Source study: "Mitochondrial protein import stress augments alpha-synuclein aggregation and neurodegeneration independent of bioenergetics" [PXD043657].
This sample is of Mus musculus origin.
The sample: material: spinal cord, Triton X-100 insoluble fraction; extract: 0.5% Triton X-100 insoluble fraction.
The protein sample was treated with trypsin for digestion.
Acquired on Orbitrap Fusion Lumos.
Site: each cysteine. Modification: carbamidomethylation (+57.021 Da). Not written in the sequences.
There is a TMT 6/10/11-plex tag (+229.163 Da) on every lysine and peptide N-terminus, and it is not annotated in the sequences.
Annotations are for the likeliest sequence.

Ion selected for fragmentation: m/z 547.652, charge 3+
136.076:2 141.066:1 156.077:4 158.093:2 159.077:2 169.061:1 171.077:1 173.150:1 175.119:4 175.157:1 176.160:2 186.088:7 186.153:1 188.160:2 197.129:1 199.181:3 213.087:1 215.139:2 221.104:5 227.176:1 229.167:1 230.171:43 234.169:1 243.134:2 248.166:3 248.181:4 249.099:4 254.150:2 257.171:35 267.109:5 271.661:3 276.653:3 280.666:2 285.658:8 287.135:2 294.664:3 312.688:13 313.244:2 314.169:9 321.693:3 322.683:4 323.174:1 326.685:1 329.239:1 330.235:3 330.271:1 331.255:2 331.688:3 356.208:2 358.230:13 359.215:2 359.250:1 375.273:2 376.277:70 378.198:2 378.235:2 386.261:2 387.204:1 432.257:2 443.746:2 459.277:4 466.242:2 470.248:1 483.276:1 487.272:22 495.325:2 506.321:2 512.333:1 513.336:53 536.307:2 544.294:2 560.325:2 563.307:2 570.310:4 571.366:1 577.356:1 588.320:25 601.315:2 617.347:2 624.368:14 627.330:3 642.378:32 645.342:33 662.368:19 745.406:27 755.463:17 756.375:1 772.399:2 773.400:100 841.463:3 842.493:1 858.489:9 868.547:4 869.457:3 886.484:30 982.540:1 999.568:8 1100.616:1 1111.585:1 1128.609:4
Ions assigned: int(TG-H2O) 141.066; int(GQ-CO) 158.093; int(TG) 159.077; int(GQ) 186.088; int(LL-CO) 199.181; int(LE-CO) 215.139; int(LL) 227.176; tag ion 230.171; int(LE) 243.134; int(EH-H2O) 249.099; y2^2 257.171; int(EH) 267.109; int(TGQ) 287.135; y3-H2O^2 312.688; y3^2 321.693; a1 330.235; b1 358.230; y1-NH3 359.250; y1 376.277; y4^2 378.235; a2 459.277; b2-NH3 470.248; b2 487.272; y2-H2O 495.325; y2 513.336; a3 560.325; b3-H2O 570.310; b3 588.320; a4 617.347; y3-H2O 624.368; b4-H2O 627.330; y3 642.378; b4 645.342; a5 745.406; y4 755.463; b5-NH3 756.375; b5 773.400; a6 858.489; y5 868.547; b6-NH3 869.457; b6 886.484; b7-NH3 982.540; b7 999.568; a8 1100.616; b8-NH3 1111.585; b8 1128.609
Proposed peptide: QETGQLLEHK (secure, 99%)
Backbone bonds with an ion: 9 of 9
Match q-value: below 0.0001
From protein: Aldehyde dehydrogenase family 3 member B1 (Aldh3b1, Q80VQ0)
Organism: Mus musculus
Order not fixed by the main ion series: none